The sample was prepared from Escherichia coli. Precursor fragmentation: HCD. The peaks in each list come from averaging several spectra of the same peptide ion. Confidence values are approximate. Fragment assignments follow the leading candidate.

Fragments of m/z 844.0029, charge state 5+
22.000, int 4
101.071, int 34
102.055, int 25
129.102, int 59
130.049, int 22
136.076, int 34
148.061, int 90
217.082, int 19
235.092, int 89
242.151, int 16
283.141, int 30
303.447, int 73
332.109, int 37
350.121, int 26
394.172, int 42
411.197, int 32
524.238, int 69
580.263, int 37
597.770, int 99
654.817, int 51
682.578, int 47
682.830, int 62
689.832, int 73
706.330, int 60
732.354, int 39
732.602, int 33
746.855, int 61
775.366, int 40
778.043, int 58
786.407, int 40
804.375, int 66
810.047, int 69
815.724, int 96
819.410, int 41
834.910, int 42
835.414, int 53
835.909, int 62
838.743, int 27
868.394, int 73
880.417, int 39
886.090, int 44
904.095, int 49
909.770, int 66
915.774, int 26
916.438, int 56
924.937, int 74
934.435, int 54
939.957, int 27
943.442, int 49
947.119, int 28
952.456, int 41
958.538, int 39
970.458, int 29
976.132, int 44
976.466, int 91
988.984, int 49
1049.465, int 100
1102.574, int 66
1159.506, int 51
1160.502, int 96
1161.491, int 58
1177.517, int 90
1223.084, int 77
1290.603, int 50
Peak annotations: 148.061 [y1 +E], 235.092 [y2 +S], 350.121 [y3 +D], 706.330 [y6 +KDI], 819.410 [y7 +L], 934.435 [y8 +D], 1049.465 [y9 +D], 1177.517 [y10 +Q], 1290.603 [y11 +I], 943.442 [y17(2+)], 970.458 [y27(3+)], 524.238 [b8(2+)], 597.770 [b9(2+) +F], 689.832 [b11(2+) +IA], 746.855 [b12(2+) +N], 775.366 [b13(2+) +G], 868.394 [b15(2+) +GE], 924.937 [b16(2+) +L], 988.984 [b17(2+) +K], 1223.084 [b21(2+)], 815.724 [b21(3+)], 886.090 [b23(3+) +PN], 909.770 [b24(3+) +A], 952.456 [b25(3+) +Q], 976.132 [b26(3+) +A], 130.049 [y1-18], 217.082 [y2-18], 332.109 [y3-18], 1159.506 [y10-18], 1160.502 [y10-17], 580.263 [y10-18(2+)], 102.055 [a1], 242.151 [internal IQ], 283.141 [internal PNA], 411.197 [internal PNAQ], 101.071 [Q immonium], 136.076 [Y immonium], 976.466 [b26(3+) M+1], 1161.491 [y10-17 M+1]
Likeliest peptide: EAYFQRHDFIANGGELKPQENPNAQAIQDDLKDIDSE
Estimated confidence: firm, 99%
Explained intensity: 65%; Bond coverage: 23 of 36; Protein match: Intermembrane phospholipid transport system lipoprotein MlaA (mlaA, P76506); Location: 215-251; Protein's organism: Escherichia coli; Residues the ladder does not order: E1-D8, G14-E15, P18-E20, P22-N23, K32-I34